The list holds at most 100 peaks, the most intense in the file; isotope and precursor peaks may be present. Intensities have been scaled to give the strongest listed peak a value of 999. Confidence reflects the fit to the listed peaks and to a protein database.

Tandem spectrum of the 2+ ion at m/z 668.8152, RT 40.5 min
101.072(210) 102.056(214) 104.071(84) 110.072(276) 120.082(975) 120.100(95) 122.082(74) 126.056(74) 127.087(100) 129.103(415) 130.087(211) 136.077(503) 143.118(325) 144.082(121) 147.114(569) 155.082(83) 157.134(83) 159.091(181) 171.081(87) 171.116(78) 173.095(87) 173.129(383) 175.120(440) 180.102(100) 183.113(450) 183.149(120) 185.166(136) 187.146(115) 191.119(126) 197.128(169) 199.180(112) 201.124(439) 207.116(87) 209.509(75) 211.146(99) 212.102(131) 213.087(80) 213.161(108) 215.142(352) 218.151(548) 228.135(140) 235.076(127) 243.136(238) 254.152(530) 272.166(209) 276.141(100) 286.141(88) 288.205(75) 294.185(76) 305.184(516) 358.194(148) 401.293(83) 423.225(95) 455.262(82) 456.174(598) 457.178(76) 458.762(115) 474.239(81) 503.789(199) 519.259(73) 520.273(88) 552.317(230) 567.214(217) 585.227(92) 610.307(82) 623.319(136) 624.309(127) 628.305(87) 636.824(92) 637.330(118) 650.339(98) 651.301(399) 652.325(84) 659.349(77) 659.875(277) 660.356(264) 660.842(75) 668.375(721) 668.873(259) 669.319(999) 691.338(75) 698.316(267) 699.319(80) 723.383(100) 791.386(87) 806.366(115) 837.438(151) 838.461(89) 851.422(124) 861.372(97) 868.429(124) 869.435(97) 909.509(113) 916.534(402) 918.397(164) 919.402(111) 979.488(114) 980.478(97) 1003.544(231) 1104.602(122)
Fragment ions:
* 147.114 = y1+
* 218.151 = y2+
* 305.184 = y3+
* 456.174 = y4+
* 585.227 = y5+
* 698.316 = y6+
* 861.372 = y7+
* 918.397 = y8+
* 201.124 = b2+
* 272.166 = b3+
* 129.103 = y1-H2O+
* 130.087 = y1-NH3+
* 567.214 = y5-H2O+
* 183.113 = b2-H2O+
* 254.152 = b3-H2O+
* 173.129 = a2+
* 102.056 = Imm-E
* 120.082 = Imm-F
* 136.077 = Imm-Y
* 457.178 = y4+ M+1
* 699.319 = y6+ M+1
* 919.402 = y8+ M+1
Candidate sequences: {"ISAFGYLEC(triox)SAK": 0.90}
Molecular formula: C58H89N13O21S | Calculated monoisotopic mass: 1335.6017 Da | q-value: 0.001 | Order taken from the database: I1-S2

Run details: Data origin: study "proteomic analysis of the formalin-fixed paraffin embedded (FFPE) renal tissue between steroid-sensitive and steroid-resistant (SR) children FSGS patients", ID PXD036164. Sample organism: Homo sapiens. Conditions of this sample: material: kidney biopsy, formalin-fixed paraffin-embedded; clinical group: focal segmental glomerulosclerosis (children). The protease here was trypsin. Precursors were fragmented using HCD; instrument: Q Exactive HF.